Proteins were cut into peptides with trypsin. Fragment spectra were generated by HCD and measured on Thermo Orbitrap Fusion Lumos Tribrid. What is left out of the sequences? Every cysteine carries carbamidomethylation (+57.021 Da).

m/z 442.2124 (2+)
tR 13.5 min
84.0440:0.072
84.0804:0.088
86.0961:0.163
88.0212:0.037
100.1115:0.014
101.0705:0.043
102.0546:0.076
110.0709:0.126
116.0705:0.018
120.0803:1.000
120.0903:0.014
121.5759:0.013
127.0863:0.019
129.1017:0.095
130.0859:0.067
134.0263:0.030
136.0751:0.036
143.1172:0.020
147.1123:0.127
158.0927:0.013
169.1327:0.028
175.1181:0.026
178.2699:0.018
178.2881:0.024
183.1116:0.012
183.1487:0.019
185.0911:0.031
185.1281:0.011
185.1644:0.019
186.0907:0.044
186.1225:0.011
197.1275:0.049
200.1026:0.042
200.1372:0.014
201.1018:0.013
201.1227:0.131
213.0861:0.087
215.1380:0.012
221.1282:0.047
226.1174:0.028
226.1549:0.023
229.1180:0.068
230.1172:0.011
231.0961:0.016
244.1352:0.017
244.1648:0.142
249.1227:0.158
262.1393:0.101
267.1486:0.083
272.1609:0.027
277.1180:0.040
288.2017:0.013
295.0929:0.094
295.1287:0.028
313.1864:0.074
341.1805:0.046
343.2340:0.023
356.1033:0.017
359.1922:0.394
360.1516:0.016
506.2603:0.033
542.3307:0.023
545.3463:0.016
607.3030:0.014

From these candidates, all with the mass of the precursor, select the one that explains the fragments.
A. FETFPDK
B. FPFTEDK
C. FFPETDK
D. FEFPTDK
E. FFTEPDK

A.

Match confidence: 98%
Marked peaks: Imm-E-H2O = 84.04, Imm-K-NH3 = 84.08, Imm-E = 102.05, Imm-F = 120.08, y1-H2O = 129.10, y1-NH3 = 130.09, y1 = 147.11, PD-CO internal = 185.09, PD internal = 213.09, ET internal = 231.10, a2 = 249.12, y2 = 262.14, b2 = 277.12, y3-H2O = 341.18, y3 = 359.19, b3-H2O = 360.15, y4 = 506.26, y5 = 607.30